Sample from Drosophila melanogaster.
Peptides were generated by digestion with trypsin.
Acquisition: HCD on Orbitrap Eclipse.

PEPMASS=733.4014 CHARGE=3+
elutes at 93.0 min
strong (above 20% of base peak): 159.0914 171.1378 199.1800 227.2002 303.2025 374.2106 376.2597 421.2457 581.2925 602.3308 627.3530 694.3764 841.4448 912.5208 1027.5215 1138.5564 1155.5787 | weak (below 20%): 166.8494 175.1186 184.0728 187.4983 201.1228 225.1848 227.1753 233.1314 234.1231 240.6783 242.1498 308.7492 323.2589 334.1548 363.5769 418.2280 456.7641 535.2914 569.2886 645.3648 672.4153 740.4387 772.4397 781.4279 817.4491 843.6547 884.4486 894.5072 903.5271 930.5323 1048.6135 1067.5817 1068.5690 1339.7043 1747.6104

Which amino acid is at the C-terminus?
Lysine (K)

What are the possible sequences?
1) IIM[Oxidation]IGTLTALQWFIYDGVK (0.99)

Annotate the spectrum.
303.2025 is y3; 418.2280 is y4; 581.2925 is y5; 694.3764 is y6; 841.4448 is y7; 1027.5215 is y8; 1155.5787 is y9; 1339.7043 is y11; 227.1753 is b2; 374.2106 is b3; 645.3648 is b6; 930.5323 is b9; 1138.5564 is y9-NH3; 569.2886 is y9-H2O 2+; 627.3530 is b6-H2O; 740.4387 is b7-H2O; 912.5208 is b9-H2O; 199.1800 is a2; 242.1498 is internal-LQ; 334.1548 is internal-WF; 159.0914 is imm. W

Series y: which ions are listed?
y3, y4, y5, y6, y7, y8, y9 and y11.

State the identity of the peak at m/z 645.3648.
m/z 645.3648 represents b6, namely the first 6 residues (IIMIGT), charge 1+.

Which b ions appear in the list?
b2, b3, b6 and b9.

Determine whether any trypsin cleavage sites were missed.
Zero missed sites.